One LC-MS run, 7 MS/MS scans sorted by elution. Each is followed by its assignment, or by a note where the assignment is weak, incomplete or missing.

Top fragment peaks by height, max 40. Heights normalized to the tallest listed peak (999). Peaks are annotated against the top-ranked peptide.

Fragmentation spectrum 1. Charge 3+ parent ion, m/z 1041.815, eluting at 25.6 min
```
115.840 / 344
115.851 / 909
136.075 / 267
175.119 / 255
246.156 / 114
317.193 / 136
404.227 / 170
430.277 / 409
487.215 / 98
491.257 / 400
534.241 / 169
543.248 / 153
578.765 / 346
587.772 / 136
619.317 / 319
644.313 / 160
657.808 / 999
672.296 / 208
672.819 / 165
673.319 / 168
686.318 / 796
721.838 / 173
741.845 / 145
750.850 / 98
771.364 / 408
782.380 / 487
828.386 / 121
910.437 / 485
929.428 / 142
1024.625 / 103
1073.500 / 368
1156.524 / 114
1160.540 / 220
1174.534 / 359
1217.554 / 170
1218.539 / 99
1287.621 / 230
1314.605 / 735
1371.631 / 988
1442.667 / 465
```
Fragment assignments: none
Match: no confident match
Precursor neutral mass: 3122.423 Da

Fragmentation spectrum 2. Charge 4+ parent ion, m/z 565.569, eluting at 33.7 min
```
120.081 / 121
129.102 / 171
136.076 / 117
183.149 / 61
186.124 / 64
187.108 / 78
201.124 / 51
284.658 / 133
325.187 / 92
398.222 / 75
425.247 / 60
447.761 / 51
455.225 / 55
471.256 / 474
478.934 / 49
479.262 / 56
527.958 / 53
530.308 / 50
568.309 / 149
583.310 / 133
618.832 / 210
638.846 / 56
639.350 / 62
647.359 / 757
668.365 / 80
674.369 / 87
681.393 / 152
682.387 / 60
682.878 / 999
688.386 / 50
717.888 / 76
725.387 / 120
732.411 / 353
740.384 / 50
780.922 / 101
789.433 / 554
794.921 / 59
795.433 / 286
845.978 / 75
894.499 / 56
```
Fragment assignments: 530.308 is y8^2, 647.359 is y10^2 +YA, 682.878 is y11^2 +A, 732.411 is y12^2 +V, 471.256 is b4, 568.309 is b5 +P, 284.658 is b5^2, 681.393 is b6 +L, 129.102 is y1-H2O, 638.846 is y10-NH3^2, 674.369 is y11-NH3^2, 780.922 is y13-H2O^2, 136.076 is immonium Y, 639.350 is y10-NH3^2 iso1
Match: NKDIPLDVAYAMLNRRLEK (prob. 90%)
Modifications: none | Precursor neutral mass: 2258.247 Da | Residues the ladder does not order: N1-I4, Y10-A11, M12-K19

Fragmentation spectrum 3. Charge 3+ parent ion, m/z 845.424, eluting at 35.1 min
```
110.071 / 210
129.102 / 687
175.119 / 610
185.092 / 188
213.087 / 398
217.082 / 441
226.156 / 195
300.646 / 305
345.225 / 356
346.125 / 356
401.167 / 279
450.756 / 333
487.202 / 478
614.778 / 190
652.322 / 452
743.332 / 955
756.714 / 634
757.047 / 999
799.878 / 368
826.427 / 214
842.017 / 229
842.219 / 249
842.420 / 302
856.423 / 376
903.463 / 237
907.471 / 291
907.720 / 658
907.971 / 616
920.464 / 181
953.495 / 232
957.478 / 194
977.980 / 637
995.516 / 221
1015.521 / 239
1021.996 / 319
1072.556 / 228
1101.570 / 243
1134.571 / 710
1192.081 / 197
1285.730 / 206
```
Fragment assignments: none
Match: no reliable match
Precursor neutral mass: 2533.250 Da

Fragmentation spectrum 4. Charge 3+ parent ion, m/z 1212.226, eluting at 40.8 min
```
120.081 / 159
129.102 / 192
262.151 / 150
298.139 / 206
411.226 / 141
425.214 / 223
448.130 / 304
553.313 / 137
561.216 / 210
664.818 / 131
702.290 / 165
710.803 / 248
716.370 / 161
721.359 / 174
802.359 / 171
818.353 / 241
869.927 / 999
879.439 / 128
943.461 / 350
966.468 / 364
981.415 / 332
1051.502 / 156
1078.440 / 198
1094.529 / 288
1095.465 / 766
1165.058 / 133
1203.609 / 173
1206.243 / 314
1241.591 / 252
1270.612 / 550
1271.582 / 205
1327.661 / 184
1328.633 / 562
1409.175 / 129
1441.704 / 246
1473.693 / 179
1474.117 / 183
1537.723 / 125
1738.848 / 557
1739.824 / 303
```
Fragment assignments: none
Match: no confident match
Precursor neutral mass: 3633.656 Da

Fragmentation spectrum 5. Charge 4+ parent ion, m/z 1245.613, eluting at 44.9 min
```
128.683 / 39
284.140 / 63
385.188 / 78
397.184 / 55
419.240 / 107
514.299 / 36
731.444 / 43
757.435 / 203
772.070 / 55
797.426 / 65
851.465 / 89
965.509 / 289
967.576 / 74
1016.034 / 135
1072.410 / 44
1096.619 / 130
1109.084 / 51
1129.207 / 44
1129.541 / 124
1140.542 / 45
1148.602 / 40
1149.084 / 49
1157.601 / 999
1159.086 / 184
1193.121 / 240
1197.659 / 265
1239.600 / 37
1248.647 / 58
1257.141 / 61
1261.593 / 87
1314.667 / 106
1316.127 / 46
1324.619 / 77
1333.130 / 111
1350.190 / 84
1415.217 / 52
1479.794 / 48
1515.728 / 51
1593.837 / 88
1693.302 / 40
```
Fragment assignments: 731.444 is y6, 851.465 is y15^2, 965.509 is y17^2 +PM, 1016.034 is y18^2 +T, 1109.084 is y19^2 +W, 1157.601 is y20^2 +P, 772.070 is y20^3, 1193.121 is y21^2 +A, 1257.141 is y22^2 +Q, 1314.667 is y23^2 +D, 1350.190 is y24^2 +A, 1515.728 is y27^2 +SDE, 1693.302 is y30^2 +PEE, 1129.207 is y30^3, 419.240 is b3 +VYR, 757.435 is b6 +PQL, 967.576 is b8 +PI, 1096.619 is b9 +E, 1197.659 is b10 +T, 1479.794 is b13 +PAN, 1593.837 is b14 +N, 797.426 is b14^2, 1140.542 is b20^2, 1333.130 is b24^2, 1148.602 is y20-H2O^2, 1149.084 is y20-NH3^2, 1248.647 is y22-NH3^2, 1324.619 is b24-NH3^2, 284.140 is int(PW), 385.188 is int(PWT), 397.184 is int(PANN), 1129.541 is y30^3 iso1
Match: VYRPQLPIETPANNPEESDEADQAPWTPMPLEIAFQGDRESVLK at M+1 (prob. 90%)
Modifications: none | Precursor neutral mass: 4978.423 Da (M+1 peak) | Residues the ladder does not order: V1-R3, P4-L6, P7-I8, P11-N13, P15-E17, S18-E20, P28-M29, P30-D38, R39-K44

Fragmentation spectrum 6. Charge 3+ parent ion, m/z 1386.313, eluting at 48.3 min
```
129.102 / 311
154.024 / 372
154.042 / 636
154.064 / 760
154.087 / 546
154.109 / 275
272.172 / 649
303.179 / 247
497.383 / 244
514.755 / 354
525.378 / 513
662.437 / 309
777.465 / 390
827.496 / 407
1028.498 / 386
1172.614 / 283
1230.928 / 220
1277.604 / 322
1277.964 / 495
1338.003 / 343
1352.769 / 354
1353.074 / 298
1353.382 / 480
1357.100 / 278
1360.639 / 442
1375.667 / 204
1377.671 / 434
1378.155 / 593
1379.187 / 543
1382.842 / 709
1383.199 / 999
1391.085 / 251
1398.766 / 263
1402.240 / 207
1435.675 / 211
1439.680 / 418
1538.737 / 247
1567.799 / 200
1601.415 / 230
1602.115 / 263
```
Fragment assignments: none
Match: no peptide assigned
Precursor neutral mass: 4155.917 Da

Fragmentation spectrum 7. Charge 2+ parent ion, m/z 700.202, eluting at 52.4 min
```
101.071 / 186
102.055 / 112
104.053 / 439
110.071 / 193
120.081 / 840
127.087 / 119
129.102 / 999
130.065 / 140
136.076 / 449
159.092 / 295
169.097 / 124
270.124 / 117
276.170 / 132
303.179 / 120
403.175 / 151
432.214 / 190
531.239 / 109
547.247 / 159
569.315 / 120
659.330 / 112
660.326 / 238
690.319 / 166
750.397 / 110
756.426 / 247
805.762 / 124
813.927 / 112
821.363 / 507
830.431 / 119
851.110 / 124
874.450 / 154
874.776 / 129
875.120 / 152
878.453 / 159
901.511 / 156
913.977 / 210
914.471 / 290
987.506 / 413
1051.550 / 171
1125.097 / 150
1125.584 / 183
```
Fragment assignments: none
Match: no confident match
Precursor neutral mass: 1398.389 Da

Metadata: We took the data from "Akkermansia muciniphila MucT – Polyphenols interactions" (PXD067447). The sample under study is from Akkermansia muciniphila ATCC BAA-835. The study examines how the gut bacterium Akkermansia muciniphila MucT adapts at the proteome level to dietary proanthocyanidins, with attention to iron acquisition and xenosiderophore uptake. Cultures were grown in basal medium with cranberry PACs, grape skin PACs, urolithin A or a vehicle control, in triplicate, and harvested after 12 and 21 hours. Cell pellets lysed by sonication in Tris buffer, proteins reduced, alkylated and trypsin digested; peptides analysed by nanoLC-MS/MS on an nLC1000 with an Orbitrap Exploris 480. Sample conditions: strain: MucT (ATCC BAA-835); material: cells; medium: basal medium; treatment: vehicle control; time: 12 h. The digest was prepared with trypsin. Spectra from Orbitrap Exploris 480, fragmentation method HCD.